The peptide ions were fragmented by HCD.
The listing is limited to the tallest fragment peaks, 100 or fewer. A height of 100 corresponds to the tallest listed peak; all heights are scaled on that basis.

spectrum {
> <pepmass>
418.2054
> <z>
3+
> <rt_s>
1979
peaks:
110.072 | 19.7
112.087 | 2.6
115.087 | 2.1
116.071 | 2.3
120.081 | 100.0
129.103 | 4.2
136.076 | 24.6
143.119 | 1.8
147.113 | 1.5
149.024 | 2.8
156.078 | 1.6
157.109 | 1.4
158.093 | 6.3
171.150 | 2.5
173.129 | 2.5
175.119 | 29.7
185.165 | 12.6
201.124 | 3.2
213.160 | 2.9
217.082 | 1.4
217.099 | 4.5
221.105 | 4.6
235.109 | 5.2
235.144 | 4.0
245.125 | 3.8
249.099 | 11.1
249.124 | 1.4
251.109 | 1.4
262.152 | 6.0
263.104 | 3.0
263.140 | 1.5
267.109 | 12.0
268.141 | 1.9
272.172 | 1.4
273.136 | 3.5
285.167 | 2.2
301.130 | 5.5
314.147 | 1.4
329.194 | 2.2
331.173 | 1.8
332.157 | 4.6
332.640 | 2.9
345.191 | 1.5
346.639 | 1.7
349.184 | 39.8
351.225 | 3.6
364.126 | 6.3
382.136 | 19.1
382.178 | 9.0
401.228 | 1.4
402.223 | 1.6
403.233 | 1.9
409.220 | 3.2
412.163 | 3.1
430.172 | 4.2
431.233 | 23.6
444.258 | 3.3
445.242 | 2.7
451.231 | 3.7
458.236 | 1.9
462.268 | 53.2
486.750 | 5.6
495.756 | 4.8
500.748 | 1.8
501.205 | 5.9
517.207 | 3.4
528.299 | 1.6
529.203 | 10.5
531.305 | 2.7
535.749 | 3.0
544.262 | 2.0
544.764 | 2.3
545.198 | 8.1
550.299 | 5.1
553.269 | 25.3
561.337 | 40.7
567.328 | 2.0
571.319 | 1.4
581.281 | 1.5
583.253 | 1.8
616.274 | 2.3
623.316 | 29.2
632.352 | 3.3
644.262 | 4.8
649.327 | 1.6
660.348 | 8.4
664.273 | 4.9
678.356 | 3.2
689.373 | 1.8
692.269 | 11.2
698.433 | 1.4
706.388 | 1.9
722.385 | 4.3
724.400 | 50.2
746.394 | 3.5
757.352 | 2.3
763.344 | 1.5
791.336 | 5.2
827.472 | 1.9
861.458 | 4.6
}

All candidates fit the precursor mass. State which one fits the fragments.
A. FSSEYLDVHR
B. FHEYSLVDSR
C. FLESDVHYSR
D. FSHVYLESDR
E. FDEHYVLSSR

E. In terms of matched b and y ions, the counts are 3 for A, 5 for B, 4 for C, 3 for D and 15 for E.

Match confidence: very strong
Assignments:
y(1)	175.119
y(2)	262.152
y(3)	349.184
y(4)	462.268
y(5)	561.337
y(6)	724.400
y(7)	861.458
y(7)^2	431.233
y(8)^2	495.756
y(9)^2	553.269
b(2)	263.104
b(4)	529.203
b(5)	692.269
b(5)^2	346.639
b(6)	791.336
y(1)-18	157.109
y(1)-17	158.093
y(2)-17	245.125
y(3)-18	331.173
y(3)-17	332.157
y(4)-18	444.258
y(4)-17	445.242
y(6)-18	706.388
y(8)-18^2	486.750
y(9)-18^2	544.262
a(2)	235.109
a(5)	664.273
a(6)	763.344
internal LS-28	173.129
internal VL-28	185.165
internal LS	201.124
internal VL	213.160
internal YV-28	235.144
internal EH-18	249.099
internal YV	263.140
internal EH	267.109
internal HY-28	273.136
internal HY	301.130
internal DEH-18	364.126
internal DEH	382.136
internal EHY-18	412.163
internal EHY	430.172
internal DEHY	545.198
immonium H	110.072
immonium R-17	112.087
immonium F	120.081
immonium Y	136.076
y(9)-18^2 isotope	544.764